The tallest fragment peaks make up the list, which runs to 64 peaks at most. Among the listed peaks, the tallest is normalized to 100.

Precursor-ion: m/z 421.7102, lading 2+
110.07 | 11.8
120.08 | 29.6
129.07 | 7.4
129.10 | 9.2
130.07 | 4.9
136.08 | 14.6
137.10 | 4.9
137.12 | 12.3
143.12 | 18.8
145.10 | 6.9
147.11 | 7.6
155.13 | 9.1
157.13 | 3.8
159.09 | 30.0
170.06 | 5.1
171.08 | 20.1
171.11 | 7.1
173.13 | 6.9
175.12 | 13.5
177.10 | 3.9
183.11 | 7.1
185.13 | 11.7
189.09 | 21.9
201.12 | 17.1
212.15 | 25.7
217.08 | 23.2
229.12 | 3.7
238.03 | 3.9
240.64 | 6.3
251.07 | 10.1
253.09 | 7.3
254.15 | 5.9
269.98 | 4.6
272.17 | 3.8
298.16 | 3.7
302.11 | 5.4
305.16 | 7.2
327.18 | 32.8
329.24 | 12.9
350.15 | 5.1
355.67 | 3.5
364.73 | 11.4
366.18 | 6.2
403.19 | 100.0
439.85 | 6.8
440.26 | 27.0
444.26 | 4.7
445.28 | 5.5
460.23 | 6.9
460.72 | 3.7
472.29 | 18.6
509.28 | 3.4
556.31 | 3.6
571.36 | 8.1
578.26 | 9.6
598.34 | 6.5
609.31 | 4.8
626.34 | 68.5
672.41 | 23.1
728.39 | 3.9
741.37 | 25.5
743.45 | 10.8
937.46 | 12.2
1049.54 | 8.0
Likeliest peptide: TDWLDGK(+8)
Match confidence: 0.99
Elemental formula: C31[13C]6H55N7[15N]2O13
Monoisotopic mass: 841.4061 Da
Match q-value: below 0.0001
Measured neutral mass: 841.406 Da
Order not shown by the fragments: none
Fragment matches: y1-H2O at 137.12, y1 at 155.13, Imm-W at 159.09, a2 at 189.09, y2 at 212.15, b2 at 217.08, y5-NH3++ at 305.16, y3 at 327.18, y4 at 440.26, y5-NH3 at 609.31, y5 at 626.34, y6 at 741.37

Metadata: Sample source (organism): Homo sapiens. The study identifies proteins that interact with PD-1 in Jurkat T cells expressing Twin-Strep-tagged PD-1 after contact with SILAC heavy-labelled Raji B cells, expressing or lacking PD-L1, that present the superantigen SEE. Cells were analysed before stimulation and after 2 min of stimulation, in three independent replicates. Jurkat-PD-1-OST cells mixed with SILAC heavy (Lys8/Arg10) Raji cells plus SEE, lysed in n-dodecyl-β-maltoside, Strep-Tactin affinity purification, trypsin digestion; Orbitrap Fusion Lumos HCD data-dependent acquisition. Sample details: strain: Jurkat T cells with heavy-labelled Raji B cells; material: PD-1-OST affinity-purified complexes from cell lysate; extract: Strep-Tactin affinity purification. Digestion of the proteins employed trypsin. Source instrument: Orbitrap Fusion Lumos. The software merged each recognised isotope cluster into one peak at charge 1.